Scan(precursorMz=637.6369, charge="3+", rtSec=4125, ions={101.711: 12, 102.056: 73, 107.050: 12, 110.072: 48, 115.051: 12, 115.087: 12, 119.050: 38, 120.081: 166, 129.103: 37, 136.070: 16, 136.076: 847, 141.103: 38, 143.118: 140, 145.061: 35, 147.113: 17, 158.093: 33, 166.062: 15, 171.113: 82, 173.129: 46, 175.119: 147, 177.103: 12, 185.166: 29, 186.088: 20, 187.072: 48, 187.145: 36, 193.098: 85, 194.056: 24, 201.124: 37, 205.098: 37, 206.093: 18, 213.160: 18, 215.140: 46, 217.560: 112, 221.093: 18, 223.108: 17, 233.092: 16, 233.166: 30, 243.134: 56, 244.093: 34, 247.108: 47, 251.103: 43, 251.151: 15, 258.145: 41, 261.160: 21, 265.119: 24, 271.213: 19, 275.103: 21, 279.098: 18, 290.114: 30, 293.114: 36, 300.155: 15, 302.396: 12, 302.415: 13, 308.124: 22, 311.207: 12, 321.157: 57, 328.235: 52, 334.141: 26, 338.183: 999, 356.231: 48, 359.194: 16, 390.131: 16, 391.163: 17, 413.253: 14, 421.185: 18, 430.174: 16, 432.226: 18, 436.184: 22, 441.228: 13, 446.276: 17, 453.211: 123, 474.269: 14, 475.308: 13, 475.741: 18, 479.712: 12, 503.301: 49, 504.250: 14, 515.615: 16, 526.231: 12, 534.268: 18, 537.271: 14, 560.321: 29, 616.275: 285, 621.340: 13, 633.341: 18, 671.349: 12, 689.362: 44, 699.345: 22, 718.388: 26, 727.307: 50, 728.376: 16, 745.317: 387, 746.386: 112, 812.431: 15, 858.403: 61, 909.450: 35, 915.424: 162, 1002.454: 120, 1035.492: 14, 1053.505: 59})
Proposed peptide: K[GG]LFGEGYSGLEYDYR
Probability correct: 99%
Mods: a diglycine remnant of ubiquitin on K1
Precursor error: +2.2 ppm
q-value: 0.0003
Source protein: Amyloid protein-binding protein 2 (APPBP2, Q92624)
Location: 504-518
Order not shown by the fragments: K1-L2
Ion assignments:
338.18 y2
136.08 Imm-Y
745.32 y5
616.28 y4
120.08 Imm-F
915.42 y7
175.12 y1
143.12 int(GL-28)
453.21 y3
1002.45 y8
746.39 b6
193.10 int(GY-28)
171.11 int(GL)
102.06 Imm-E
858.40 y6
1053.51 b9
321.16 y2-17
243.13 int(LE)
328.24 a2
727.31 y5-18
503.30 b3
187.07 int(GE)
356.23 b2
215.14 int(LE-28)
689.36 b5
251.10 int(YS)
258.15 int(SGL)
205.10 int(FG)
293.11 int(EY)
909.45 b7
145.06 int(SG)
244.09 int(GEG)
158.09 y1-17
290.11 int(GYS-18)
233.17 int(LF-28)
560.32 b4
718.39 a6
334.14 int(FGE)
265.12 int(EY-28)
436.18 y3-17
308.12 int(GYS)
275.10 int(EY-18)
261.16 int(LF)
221.09 int(GY)
279.10 int(YD)
223.11 int(YS-28)
391.16 int(FGEG)
728.38 b6-18
233.09 int(YS-18)
300.16 int(GLE)
1035.49 b9-18
475.31 a3
177.10 int(FG-28)
671.35 b5-18

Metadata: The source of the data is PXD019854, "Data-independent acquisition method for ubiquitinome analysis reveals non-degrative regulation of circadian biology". Species of origin: Homo sapiens. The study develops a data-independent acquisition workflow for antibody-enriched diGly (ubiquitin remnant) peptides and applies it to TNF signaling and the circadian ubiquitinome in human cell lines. Recorded for this sample: strain: U2OS; material: cells; treatment: MG132 (proteasome inhibitor); dose: 10 µM; time: 4 h; medium: DMEM with 10% fetal bovine serum; extract: diGly (K-ε-GG) antibody enrichment; fraction: pool P2. Digest: trypsin. For these measurements the instrument was Q Exactive and fragmentation was done by HCD.